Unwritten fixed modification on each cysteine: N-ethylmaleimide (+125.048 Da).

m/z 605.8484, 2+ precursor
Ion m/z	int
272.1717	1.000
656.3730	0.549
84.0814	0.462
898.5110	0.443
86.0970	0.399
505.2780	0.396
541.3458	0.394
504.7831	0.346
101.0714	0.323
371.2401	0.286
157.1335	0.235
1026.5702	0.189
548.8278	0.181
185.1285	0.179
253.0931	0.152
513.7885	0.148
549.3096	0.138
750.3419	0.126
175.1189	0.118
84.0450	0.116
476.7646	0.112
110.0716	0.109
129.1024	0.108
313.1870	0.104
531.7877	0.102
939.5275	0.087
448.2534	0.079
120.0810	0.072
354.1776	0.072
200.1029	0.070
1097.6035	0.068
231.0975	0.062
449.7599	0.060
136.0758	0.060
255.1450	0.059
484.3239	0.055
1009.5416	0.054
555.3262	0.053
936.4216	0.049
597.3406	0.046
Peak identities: 175.1189 (y1); 272.1717 (y2); 371.2401 (y3); 484.3239 (y4); 541.3458 (y5); 656.3730 (y6); 898.5110 (y7); 449.7599 (y7++); 1026.5702 (y8); 513.7885 (y8++); 1097.6035 (y9); 549.3096 (y9++); 185.1285 (b2); 313.1870 (b3); 555.3262 (b4); 939.5275 (b8); 255.1450 (y2-NH3); 1009.5416 (y8-NH3); 504.7831 (y8-H2O++); 505.2780 (y8-NH3++); 157.1335 (a2); 597.3406 (precursor-NH3++); 200.1029 (internal-AQ); 84.0450 (immonium Q-NH3); 86.0970 (immonium L/I); 101.0714 (immonium Q)
Assignment: LAQK[+114.0429]DGLVPR - very strong
Modifications: a diglycine remnant of ubiquitin on K4
Mass error: -0.6 ppm
Share of listed intensity explained: 77%
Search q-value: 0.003
Source protein: Small ribosomal subunit protein eS21 (rps-21, P49197)
Organism: Caenorhabditis elegans
Neutral mass: 1209.682 Da
Residues whose order the peaks leave open: none

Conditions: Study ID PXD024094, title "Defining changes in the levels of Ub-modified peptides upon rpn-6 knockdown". Taxon: Caenorhabditis elegans. Recorded for this sample: material: whole worms; genotype: wild type; time: day 5 of adulthood; extract: diGly (K-ε-GG) peptide enrichment; treatment: rpn-6 RNAi. The digesting enzyme was trypsin. Note that the data were acquired on Q Exactive HF with HCD fragmentation.